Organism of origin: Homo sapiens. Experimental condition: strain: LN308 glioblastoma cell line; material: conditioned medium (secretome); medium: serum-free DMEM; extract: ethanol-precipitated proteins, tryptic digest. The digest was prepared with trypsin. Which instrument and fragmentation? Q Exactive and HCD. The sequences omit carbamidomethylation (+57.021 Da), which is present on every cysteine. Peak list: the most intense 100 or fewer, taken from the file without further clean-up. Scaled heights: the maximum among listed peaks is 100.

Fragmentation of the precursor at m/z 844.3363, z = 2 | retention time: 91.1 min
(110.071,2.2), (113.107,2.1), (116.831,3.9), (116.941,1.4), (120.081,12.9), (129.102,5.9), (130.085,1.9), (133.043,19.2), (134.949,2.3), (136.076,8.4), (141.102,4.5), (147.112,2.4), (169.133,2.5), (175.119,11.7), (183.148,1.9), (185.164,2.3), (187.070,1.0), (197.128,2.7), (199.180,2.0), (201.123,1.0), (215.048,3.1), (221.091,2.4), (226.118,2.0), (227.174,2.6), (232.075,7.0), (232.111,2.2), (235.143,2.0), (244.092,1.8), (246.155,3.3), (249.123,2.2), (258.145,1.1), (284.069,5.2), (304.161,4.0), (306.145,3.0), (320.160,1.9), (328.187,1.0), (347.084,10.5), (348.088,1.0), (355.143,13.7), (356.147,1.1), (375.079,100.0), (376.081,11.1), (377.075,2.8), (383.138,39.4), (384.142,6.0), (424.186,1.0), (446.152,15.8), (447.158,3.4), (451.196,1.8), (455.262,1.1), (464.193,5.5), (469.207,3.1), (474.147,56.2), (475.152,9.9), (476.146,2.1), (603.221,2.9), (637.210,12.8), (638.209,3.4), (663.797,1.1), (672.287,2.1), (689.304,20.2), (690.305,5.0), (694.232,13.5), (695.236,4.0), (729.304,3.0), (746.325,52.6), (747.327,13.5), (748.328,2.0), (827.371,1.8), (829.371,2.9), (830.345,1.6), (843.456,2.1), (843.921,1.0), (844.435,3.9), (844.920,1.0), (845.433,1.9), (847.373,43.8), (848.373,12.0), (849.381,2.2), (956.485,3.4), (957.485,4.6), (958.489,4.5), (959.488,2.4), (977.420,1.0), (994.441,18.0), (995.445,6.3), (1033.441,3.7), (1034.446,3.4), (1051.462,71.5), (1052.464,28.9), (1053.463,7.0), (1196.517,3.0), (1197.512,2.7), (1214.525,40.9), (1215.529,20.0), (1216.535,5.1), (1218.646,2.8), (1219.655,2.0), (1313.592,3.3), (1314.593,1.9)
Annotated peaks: no ion series assigned
Matches: unknown
Measured neutral mass: 1686.658 Da